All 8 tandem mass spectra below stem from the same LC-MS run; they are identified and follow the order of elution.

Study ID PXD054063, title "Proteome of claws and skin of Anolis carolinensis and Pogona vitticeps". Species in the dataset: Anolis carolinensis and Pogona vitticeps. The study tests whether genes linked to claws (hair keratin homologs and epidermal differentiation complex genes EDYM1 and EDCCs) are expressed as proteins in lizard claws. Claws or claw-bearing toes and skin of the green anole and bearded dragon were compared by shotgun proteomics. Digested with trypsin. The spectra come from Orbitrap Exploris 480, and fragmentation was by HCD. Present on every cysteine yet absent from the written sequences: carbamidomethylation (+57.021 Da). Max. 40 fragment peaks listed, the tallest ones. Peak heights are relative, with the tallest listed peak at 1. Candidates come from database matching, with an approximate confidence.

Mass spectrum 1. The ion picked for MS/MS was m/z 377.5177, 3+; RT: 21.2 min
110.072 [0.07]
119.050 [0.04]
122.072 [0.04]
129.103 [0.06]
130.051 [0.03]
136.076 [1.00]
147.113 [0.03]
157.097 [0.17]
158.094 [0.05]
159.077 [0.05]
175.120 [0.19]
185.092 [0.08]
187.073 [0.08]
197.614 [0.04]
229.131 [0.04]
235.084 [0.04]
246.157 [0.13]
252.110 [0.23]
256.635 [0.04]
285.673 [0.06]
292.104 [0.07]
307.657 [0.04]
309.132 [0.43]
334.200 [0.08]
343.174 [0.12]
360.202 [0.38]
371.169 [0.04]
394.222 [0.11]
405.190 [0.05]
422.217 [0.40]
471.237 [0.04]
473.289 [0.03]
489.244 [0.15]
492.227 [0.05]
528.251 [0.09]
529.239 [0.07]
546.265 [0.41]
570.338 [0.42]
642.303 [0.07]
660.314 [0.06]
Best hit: NHGLYGENAR, 0.99
What each peak is: H immonium = 110.072, Y immonium = 136.076, y1-NH3 = 158.094, int. GE-CO = 159.077, y1 = 175.120, int. GE = 187.073, y2-NH3 = 229.131, b2-NH3 = 235.084, y2 = 246.157, b2 = 252.110, b3-NH3 = 292.104, b3 = 309.132, y3-NH3 = 343.174, y3 = 360.202, a4 = 394.222, b4-NH3 = 405.190, b4 = 422.217, y4-H2O = 471.237, y4 = 489.244, y5-H2O = 528.251, y5-NH3 = 529.239, y5 = 546.265, b6 = 642.303

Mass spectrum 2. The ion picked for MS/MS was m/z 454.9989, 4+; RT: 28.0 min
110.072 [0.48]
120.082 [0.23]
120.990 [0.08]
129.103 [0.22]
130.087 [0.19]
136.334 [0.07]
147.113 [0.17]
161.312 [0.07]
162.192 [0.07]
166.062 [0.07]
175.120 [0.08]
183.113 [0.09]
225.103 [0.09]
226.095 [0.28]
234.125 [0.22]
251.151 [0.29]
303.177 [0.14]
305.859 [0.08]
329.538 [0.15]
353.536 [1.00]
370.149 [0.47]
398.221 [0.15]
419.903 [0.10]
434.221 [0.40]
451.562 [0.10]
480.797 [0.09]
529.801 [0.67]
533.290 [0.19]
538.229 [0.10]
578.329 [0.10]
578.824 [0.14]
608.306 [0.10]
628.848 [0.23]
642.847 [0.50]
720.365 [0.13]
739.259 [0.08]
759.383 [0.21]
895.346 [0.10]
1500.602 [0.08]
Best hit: VRPSPHRLDPEVMQR, 0.90
What each peak is: H immonium = 110.072, b2-NH3^2 = 120.082, y1 = 175.120, y2 = 303.177, b9^3 = 353.536, y3 = 434.221, b9^2 = 529.801, y4 = 533.290, b10^2 = 578.329, b11^2 = 642.847, y6 = 759.383

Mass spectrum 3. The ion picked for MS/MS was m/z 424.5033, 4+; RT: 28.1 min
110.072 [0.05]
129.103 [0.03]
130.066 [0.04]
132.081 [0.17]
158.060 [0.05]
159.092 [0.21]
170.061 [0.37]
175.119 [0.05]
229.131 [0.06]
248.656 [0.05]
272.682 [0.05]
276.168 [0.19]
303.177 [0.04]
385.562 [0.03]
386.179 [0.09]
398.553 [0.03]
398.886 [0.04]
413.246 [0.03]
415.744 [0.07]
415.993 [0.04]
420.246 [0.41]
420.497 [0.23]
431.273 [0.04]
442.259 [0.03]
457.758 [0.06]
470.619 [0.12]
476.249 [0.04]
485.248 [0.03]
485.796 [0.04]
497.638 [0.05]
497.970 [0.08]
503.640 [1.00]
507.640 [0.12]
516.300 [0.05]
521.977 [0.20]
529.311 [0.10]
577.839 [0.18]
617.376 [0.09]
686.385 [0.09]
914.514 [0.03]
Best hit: WVRVPSKRPIAETR, 0.99
What each peak is: W immonium = 159.092, y1 = 175.119, y2 = 276.168, y10^3 = 385.562, precursor-NH3^4 = 420.246, precursor-NH3^4 isotope = 420.497, b3 = 442.259, y12^3 = 470.619, y4 = 476.249, y8^2 = 485.796, y13^3 = 503.640, y9^2 = 529.311, y10^2 = 577.839, y6 = 686.385

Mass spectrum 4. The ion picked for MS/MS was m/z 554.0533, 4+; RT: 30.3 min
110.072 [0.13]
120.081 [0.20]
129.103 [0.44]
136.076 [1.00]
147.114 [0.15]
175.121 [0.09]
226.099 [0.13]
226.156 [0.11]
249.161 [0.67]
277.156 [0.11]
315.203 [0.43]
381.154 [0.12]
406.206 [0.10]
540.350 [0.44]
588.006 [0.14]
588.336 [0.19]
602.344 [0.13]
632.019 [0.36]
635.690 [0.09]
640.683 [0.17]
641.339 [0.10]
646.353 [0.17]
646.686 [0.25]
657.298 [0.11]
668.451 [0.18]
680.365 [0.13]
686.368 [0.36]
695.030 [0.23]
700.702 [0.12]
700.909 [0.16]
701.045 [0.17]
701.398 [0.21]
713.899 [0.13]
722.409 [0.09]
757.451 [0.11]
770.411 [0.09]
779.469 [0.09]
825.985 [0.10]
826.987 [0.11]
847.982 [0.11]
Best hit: LYDQHLGKSNNFQKPKPAK, 0.90
What each peak is: H immonium = 110.072, F immonium = 120.081, y1-H2O = 129.103, Y immonium = 136.076, y1 = 147.114, int. KP = 226.156, a2 = 249.161, b2 = 277.156, y3 = 315.203, int. DQH = 381.154, y5 = 540.350, y17^3 = 646.353, y17^3 isotope = 646.686, b5 = 657.298, y6 = 668.451, y18^3 = 700.702, y13-NH3^2 = 713.899, y13^2 = 722.409, y7-NH3 = 779.469

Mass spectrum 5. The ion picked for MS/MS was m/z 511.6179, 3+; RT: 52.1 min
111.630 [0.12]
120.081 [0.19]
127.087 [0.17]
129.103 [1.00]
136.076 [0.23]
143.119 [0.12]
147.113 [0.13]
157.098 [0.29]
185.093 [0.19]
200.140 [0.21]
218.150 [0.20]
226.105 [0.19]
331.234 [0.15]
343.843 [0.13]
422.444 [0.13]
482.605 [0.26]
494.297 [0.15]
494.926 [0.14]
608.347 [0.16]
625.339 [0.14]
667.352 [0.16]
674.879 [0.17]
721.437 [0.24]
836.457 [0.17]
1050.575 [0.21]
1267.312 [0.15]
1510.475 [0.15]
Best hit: SPVAKDVDLNYLAK, 0.99
What each peak is: y1-H2O = 129.103, Y immonium = 136.076, y1 = 147.113, a2 = 157.098, b2 = 185.093, y2-H2O = 200.140, y2 = 218.150, y3 = 331.234, y13^3 = 482.605, y4 = 494.297, y5 = 608.347, y11^2 = 625.339, y12^2 = 674.879, y6 = 721.437, y7 = 836.457

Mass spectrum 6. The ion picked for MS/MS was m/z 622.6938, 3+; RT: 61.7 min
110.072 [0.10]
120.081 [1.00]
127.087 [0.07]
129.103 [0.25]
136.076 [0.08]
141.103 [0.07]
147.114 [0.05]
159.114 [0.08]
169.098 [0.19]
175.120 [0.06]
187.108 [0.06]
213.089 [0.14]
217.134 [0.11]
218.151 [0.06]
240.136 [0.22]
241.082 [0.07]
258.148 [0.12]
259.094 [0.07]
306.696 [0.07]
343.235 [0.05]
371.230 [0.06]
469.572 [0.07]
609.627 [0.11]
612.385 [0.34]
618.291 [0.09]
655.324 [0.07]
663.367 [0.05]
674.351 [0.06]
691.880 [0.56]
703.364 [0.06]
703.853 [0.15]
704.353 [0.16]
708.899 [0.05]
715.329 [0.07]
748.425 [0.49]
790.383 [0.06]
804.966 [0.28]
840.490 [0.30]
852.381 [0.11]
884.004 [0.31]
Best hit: VSALIGNREGSAVPLNIR, 0.90
What each peak is: a2 = 159.114, b2-H2O = 169.098, y1 = 175.120, b2 = 187.108, b3-H2O = 240.136, b3 = 258.148, y5^2 = 306.696, a4 = 343.235, b4 = 371.230, y5 = 612.385, y12^2 = 663.367, y13^2 = 691.880, y14^2 = 748.425, y15^2 = 804.966, y16^2 = 840.490, y17^2 = 884.004

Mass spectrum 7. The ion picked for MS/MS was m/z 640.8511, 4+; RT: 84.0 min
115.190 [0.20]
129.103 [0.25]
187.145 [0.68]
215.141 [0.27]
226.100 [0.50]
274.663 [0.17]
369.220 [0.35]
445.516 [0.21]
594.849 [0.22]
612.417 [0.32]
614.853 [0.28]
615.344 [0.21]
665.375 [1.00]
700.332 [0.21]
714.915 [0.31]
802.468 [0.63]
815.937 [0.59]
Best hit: TLATAEMVIDSVTGQQLPHKAPPR, 0.90
What each peak is: a2 = 187.145, b2 = 215.141, y3 = 369.220, y11^2 = 614.853, y12^2 = 665.375, b7-H2O = 700.332, y13^2 = 714.915, y7 = 802.468, y15^2 = 815.937

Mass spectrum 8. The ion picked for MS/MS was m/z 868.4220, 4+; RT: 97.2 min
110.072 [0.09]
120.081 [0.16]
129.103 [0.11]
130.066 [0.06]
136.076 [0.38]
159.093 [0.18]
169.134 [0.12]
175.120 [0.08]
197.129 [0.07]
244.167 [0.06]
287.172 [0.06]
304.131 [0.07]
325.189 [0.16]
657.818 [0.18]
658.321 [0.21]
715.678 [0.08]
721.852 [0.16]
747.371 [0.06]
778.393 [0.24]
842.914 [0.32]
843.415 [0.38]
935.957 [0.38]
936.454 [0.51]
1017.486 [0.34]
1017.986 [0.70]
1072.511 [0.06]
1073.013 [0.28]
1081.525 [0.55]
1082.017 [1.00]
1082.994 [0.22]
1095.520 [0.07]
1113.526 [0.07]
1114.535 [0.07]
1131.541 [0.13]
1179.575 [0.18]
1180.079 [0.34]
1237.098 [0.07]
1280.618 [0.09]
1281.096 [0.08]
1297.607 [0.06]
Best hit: ASYSGVSLFSNPVQYWEIQPSSFRCIYER, 0.90
What each peak is: F immonium = 120.081, Y immonium = 136.076, W immonium = 159.093, int. PV-CO = 169.134, y1 = 175.120, int. PV = 197.129, b3-H2O = 304.131, int. PVQ = 325.189, y10^2 = 657.818, y10^2 isotope = 658.321, y11^2 = 721.852, b8-H2O = 747.371, y12^2 = 778.393, y13^2 = 842.914, y13^2 isotope = 843.415, y14^2 = 935.957, y14^2 isotope = 936.454, y15^2 = 1017.486, y15^2 isotope = 1017.986, y16-H2O^2 = 1072.511, y16-NH3^2 = 1073.013, y16^2 = 1081.525, b11-H2O = 1095.520, b11 = 1113.526, b11 isotope = 1114.535, y18^2 = 1179.575, y18^2 isotope = 1180.079, y10-NH3 = 1297.607